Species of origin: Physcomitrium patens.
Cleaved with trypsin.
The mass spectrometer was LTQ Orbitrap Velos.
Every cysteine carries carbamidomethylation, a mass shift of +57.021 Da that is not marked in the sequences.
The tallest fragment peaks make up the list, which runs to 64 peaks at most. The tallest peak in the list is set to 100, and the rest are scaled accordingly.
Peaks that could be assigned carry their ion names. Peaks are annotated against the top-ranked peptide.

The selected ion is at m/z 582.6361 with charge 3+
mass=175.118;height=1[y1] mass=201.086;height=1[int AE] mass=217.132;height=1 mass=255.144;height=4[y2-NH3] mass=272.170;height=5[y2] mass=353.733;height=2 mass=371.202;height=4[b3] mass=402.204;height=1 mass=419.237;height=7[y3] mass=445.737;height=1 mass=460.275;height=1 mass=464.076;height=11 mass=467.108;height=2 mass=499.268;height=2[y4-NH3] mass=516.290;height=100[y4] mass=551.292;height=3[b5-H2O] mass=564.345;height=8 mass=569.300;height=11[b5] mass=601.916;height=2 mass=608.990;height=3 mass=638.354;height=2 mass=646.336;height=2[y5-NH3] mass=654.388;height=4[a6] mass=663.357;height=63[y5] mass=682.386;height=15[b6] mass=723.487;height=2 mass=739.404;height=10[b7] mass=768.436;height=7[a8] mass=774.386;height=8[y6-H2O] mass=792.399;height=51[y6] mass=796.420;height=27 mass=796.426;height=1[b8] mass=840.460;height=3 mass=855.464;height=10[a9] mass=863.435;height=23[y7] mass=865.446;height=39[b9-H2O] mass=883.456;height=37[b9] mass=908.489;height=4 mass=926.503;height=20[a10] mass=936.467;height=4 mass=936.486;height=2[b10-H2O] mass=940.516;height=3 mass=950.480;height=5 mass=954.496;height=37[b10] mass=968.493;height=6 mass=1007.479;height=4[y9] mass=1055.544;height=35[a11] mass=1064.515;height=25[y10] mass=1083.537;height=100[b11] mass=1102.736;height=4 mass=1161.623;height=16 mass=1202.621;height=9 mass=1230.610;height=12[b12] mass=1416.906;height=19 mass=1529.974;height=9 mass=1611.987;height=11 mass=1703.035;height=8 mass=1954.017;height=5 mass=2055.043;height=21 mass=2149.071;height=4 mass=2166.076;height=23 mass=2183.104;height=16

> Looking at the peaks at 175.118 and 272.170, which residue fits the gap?
Gap 97.052: proline (P), residue mass 97.053.

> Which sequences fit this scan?
N(deam)VRPTLGGSAEFPFPR
Conf.: 99%

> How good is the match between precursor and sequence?
Compared with the calculated m/z (582.6372), the error amounts to -1.8 ppm.